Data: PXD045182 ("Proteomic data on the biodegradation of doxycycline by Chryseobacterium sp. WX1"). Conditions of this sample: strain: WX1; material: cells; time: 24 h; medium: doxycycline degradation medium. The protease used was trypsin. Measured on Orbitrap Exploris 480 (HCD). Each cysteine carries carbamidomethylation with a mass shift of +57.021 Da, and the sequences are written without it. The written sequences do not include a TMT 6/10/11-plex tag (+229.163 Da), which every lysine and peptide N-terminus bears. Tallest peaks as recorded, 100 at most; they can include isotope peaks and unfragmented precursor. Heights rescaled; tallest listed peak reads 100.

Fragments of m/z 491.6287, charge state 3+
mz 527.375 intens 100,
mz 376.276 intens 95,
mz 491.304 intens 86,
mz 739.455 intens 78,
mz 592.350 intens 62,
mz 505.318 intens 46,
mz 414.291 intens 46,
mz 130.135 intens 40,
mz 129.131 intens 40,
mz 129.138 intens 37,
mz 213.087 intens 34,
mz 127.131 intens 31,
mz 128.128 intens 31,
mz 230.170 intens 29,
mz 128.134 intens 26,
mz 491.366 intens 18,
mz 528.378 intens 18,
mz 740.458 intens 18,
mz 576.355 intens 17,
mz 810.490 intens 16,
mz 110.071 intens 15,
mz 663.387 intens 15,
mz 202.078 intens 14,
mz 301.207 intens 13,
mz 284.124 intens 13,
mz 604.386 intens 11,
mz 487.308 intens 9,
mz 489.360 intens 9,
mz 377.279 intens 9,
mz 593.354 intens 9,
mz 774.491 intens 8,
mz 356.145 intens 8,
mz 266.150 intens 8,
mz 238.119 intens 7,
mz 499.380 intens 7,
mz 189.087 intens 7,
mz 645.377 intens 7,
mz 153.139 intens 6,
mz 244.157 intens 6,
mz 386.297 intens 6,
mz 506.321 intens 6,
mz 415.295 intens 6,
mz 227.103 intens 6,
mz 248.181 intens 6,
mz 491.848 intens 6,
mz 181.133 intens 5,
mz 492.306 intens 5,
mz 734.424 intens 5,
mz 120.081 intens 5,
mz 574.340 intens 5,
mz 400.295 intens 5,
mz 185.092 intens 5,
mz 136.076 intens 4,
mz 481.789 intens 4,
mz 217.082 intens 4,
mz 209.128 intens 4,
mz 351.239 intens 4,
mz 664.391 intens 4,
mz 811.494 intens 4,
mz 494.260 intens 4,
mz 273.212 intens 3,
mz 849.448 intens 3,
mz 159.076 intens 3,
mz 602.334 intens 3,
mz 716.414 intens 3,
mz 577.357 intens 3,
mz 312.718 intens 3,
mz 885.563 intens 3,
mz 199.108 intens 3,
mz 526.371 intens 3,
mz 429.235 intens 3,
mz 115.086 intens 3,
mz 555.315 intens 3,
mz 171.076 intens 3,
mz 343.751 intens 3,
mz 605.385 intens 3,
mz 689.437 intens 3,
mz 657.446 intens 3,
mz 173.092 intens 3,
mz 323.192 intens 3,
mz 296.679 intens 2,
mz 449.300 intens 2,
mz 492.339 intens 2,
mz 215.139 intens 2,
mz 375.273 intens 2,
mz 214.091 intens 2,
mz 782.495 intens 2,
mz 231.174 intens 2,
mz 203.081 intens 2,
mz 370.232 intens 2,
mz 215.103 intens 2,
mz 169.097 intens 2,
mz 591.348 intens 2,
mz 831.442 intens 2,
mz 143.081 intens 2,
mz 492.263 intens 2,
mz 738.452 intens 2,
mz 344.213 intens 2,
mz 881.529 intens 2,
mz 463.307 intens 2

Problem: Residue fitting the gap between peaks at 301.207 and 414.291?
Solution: The spacing of 113.084 matches leucine or isoleucine (L/I), whose residue mass is 113.084.

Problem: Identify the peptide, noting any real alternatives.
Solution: ALLPDAASEK
Probability: 99%

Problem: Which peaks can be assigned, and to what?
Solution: 115.086 [AA-CO internal]; 127.131 [reporter ion]; 128.128 [reporter ion]; 128.134 [reporter ion]; 129.131 [reporter ion]; 129.138 [reporter ion]; 130.135 [reporter ion]; 143.081 [AA internal]; 159.076 [AS internal]; 185.092 [PD-CO internal]; 189.087 [SE-CO internal]; 213.087 [PD internal]; 214.091 [PD internal iso1]; 217.082 [SE internal]; 230.170 [whole tag]; 231.174 [whole tag iso1]; 244.157 [y2-H2O++]; 273.212 [a1]; 284.124 [PDA internal]; 296.679 [y3++]; 301.207 [b1]; 323.192 [y4-H2O++]; 376.276 [y1]; 377.279 [y1 iso1]; 386.297 [a2]; 414.291 [b2]; 415.295 [b2 iso1]; 487.308 [y2-H2O]; 499.380 [a3]; 505.318 [y2]; 506.321 [y2 iso1]; 527.375 [b3]; 528.378 [b3 iso1]; 574.340 [y3-H2O]; 592.350 [y3]; 593.354 [y3 iso1]; 645.377 [y4-H2O]; 663.387 [y4]; 664.391 [y4 iso1]; 716.414 [y5-H2O]; 734.424 [y5]; 739.455 [b5]; 740.458 [b5 iso1]; 782.495 [a6]; 810.490 [b6]; 811.494 [b6 iso1]; 831.442 [y6-H2O]; 849.448 [y6]; 881.529 [b7]

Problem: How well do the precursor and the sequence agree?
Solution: m/z calculated: 491.6290. Resulting error: -0.6 ppm.